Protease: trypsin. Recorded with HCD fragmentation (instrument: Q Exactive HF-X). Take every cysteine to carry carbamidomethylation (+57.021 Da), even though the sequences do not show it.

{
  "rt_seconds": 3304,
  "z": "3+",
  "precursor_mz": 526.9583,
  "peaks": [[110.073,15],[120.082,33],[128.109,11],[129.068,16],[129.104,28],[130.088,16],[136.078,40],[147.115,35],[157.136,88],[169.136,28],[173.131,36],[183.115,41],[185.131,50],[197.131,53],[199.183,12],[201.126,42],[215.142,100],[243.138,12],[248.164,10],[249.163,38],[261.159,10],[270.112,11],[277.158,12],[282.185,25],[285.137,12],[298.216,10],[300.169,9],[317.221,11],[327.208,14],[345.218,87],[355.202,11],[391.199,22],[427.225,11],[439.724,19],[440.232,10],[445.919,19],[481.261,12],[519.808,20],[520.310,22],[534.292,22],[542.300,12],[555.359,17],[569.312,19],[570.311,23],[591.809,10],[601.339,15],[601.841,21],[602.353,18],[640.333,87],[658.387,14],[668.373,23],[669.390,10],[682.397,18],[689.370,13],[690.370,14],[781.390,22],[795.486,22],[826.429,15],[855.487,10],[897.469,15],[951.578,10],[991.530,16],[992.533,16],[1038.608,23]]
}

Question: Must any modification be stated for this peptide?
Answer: Yes: oxidation on H13.

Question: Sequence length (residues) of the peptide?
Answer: It contains 14 residues.

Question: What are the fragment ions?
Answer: imm. H 110.073 | imm. F 120.082 | y1-H2O 129.104 | y1-NH3 130.088 | y1 147.115 | a2 173.131 | b2-H2O 183.115 | b2 201.126 | internal PDG 270.112 | b3-H2O 282.185 | y2 300.169 | y11^3+ 427.225 | y7-H2O^2+ 440.232 | y9^2+ 534.292 | y4 542.300 | y10^2+ 591.809 | y5 689.370 | y6 826.429 | y7 897.469 | y8-H2O 992.533

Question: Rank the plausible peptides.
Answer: VTVPDGIAHFLEH[Oxidation]K, fairly confident